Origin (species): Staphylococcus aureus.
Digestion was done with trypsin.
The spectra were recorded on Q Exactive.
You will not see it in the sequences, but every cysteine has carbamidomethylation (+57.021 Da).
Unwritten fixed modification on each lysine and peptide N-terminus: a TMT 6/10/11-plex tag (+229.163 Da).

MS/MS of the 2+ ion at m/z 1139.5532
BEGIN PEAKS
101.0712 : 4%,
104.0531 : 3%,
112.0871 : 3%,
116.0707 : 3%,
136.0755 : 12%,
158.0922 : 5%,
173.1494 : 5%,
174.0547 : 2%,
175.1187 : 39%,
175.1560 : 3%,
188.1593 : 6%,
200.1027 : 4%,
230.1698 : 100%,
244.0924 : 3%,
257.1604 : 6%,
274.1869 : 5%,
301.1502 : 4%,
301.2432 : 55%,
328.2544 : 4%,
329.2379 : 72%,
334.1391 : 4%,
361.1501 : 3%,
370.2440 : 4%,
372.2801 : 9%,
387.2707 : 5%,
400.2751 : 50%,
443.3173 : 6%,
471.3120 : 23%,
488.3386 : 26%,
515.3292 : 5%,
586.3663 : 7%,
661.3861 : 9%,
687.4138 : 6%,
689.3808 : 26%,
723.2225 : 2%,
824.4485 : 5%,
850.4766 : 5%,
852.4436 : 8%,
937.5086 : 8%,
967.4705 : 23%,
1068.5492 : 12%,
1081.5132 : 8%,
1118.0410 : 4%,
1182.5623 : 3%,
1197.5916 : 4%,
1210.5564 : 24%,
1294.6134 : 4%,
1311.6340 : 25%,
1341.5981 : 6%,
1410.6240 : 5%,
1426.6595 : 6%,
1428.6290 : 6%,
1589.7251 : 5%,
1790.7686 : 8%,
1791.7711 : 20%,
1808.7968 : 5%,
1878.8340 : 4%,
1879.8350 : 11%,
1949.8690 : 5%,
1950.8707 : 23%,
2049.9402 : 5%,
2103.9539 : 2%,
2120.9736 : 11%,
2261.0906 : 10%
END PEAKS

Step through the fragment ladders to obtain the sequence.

A precursor at m/z 1139.5532 with charge 2+ means a neutral mass of 2277.092 Da.

y ladder, read from the C-terminal end, beginning with water plus a proton (19.018):
y1 175.1187: +156.1009 = R
y2 274.1869: +99.0682 = V
y3 387.2707: +113.0838 = L/I
y4 515.3292: +128.0585 = Q
y5 586.3663: +71.0371 = A
y6 687.4138: +101.0475 = T
y7 850.4766: +163.0628 = Y
y8 937.5086: +87.0320 = S
y9 1068.5492: +131.0406 = M
y10 1197.5916: +129.0424 = E
y11 1311.6340: +114.0424 = N
y12 1426.6595: +115.0255 = D
y13 1589.7251: +163.0656 = Y
y? 1878.8340: +289.1089 = an unassigned stretch
y? 1949.8690: +71.0350 = A
Remainder from the last y ion to MH+: 328.23 = V with the terminal +229.16

b ladder as read from the N-terminus, with a proton (1.007) as the base:
b1 329.2379: +328.2306 = V with the terminal +229.16
b2 400.2751: +71.0372 = A
b3 471.3120: +71.0369 = A
b? 689.3808: +218.0688 = a gap (could be A + M(+15.99), or M + S, in either order)
b? 852.4436: +163.0628 = Y
b? 967.4705: +115.0269 = D
b? 1081.5132: +114.0427 = N
b? 1210.5564: +129.0432 = E
b? 1341.5981: +131.0417 = M
b? 1428.6290: +87.0309 = S

Reading, N- to C-terminus: VAA{218.0688}YDNEMSYTAQLVR (unresolved stretches are given as masses). I and L are not distinguished.

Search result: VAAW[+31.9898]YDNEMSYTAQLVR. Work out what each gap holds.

218.0688: W[+31.9898], 218.069 by calculation
Total: 2277.094 Da calculated, 2277.092 Da from the precursor.

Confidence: highly likely, 90%
Peak annotations: {"230.17": "tag ion", "329.24": "b1", "301.24": "a1", "400.28": "b2", "175.12": "y1", "689.38": "b4", "1311.63": "y11", "1210.56": "b8", "471.31": "b3", "967.47": "b6", "1068.55": "y9", "136.08": "imm Y", "372.28": "a2", "661.39": "a4", "852.44": "b5", "1790.77": "y14-NH3", "937.51": "y8", "1081.51": "b7", "586.37": "y5", "1341.60": "b9", "687.41": "y6", "443.32": "a3", "1426.66": "y12", "257.16": "y2-NH3", "1428.63": "b10", "1949.87": "y16", "387.27": "y3", "850.48": "y7", "824.45": "a5", "1589.73": "y13", "515.33": "y4", "1410.62": "b10-H2O", "274.19": "y2", "158.09": "y1-NH3", "1197.59": "y10", "370.24": "y3-NH3", "301.15": "internal TAQ", "200.10": "internal AQ", "101.07": "imm Q", "1878.83": "y15", "1294.61": "y11-NH3", "361.15": "internal AAW[+31.9898]", "1182.56": "a8", "112.09": "imm R-NH3", "104.05": "imm M", "244.09": "internal NE"}